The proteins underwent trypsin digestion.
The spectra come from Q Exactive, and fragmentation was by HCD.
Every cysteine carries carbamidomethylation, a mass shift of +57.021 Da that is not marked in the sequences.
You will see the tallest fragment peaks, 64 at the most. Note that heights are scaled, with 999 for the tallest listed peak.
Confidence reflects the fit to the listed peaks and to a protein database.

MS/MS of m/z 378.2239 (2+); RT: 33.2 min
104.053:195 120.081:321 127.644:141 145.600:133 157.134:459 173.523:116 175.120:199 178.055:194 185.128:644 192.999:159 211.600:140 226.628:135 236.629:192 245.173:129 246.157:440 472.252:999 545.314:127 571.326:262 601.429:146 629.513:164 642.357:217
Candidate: LAVPEAR [0.98]
Calculated monoisotopic mass: 754.4337 Da; Mass error: -0.6 ppm; Neutral mass: 754.433 Da; Stretches of unproven order: P4-E5
Identified fragments: 157.134 (a2) | 175.120 (y1) | 185.128 (b2) | 236.629 (y4^2) | 246.157 (y2) | 472.252 (y4) | 571.326 (y5) | 642.357 (y6)